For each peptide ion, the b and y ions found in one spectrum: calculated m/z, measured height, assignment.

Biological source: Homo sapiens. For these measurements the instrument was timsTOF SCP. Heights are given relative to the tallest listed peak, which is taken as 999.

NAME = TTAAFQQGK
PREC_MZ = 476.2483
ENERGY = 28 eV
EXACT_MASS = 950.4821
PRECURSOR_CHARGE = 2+
Mass  Rel. Int.  label
850.442  219  y8
749.394  999  y7
678.357  630  y6
620.304  578  b6
607.320  624  y5
460.251  650  y4
345.177  68  b4
332.193  546  y3
274.140  193  b3

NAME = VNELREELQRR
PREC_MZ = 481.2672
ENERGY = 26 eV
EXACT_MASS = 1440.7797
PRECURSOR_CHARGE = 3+
Mass  Rel. Int.  label
870.432  637  b7
741.389  629  b6
671.863  999  y10 2+
634.341  841  b10 2+
614.841  967  y9 2+
612.346  944  b5
550.320  920  y8 2+
493.778  787  y7 2+
459.279  425  y3
351.206  959  y5 2+
331.220  724  y2
286.685  873  y4 2+
214.119  802  b2

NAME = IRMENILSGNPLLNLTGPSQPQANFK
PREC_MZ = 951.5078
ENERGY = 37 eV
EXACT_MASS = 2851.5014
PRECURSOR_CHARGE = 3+
Mass  Rel. Int.  label
1280.171  762  b24 2+
1187.631  981  b22 2+
1174.585  219  y11
1128.583  289  b10
1073.537  779  y10
1016.516  375  y9
1014.540  104  b9
919.992  283  y17 2+
919.004  583  b17 2+
890.493  543  b16 2+
862.970  491  y16 2+
839.969  832  b15 2+
832.431  416  y7
783.427  999  b14 2+
757.403  491  b6
726.406  208  b13 2+
704.373  791  y6
701.360  947  y13 2+
669.864  739  b12 2+
644.338  514  y12 2+
644.318  578  b5
613.322  722  b11 2+
587.796  803  y11 2+
537.272  704  y10 2+
508.762  918  y9 2+
479.263  433  b8 2+
479.261  659  y4
408.224  243  y3
294.181  589  y2

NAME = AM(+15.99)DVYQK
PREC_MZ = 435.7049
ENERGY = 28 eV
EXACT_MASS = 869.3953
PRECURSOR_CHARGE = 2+
Mass  Rel. Int.  label
799.365  316  y6
724.297  117  b6
652.330  999  y5
596.238  185  b5
537.303  307  y4
438.235  304  y3
433.175  424  b4
334.107  293  b3
275.171  268  y2
219.080  147  b2